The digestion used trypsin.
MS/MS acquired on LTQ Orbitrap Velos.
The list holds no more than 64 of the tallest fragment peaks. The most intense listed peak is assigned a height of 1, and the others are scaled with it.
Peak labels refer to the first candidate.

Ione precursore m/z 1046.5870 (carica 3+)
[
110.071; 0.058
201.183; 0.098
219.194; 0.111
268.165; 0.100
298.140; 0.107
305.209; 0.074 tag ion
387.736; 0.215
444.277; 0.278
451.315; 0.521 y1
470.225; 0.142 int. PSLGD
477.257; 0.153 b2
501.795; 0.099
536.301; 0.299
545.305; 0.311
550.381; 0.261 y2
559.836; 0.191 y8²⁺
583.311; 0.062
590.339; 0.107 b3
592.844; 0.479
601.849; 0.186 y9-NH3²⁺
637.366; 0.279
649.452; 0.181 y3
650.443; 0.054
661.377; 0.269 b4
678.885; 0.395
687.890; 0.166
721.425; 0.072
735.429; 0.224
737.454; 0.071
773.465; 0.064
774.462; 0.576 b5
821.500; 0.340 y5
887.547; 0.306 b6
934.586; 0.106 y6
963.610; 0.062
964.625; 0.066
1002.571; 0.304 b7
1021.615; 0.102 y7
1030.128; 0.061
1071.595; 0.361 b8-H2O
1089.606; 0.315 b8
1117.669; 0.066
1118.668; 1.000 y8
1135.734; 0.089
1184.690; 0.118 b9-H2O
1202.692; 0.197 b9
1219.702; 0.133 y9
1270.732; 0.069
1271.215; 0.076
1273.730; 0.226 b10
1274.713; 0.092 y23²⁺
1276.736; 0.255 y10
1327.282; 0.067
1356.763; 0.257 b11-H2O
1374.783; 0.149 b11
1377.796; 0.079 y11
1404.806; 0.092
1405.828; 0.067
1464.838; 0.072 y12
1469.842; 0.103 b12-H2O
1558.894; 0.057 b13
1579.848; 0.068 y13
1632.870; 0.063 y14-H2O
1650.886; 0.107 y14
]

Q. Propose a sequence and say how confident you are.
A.
- [iTRAQ8plex]-GDIAIIDSLATIADSTGTPSLGDVVK[iTRAQ8plex] (secure)

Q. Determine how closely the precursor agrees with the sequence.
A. The m/z should be 1046.5849 in theory, so the error is +2.0 ppm.

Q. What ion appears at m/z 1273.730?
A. The identity of the m/z 1273.730 peak is b10: the first 10 residues (GDIAIIDSLA), charge 1+.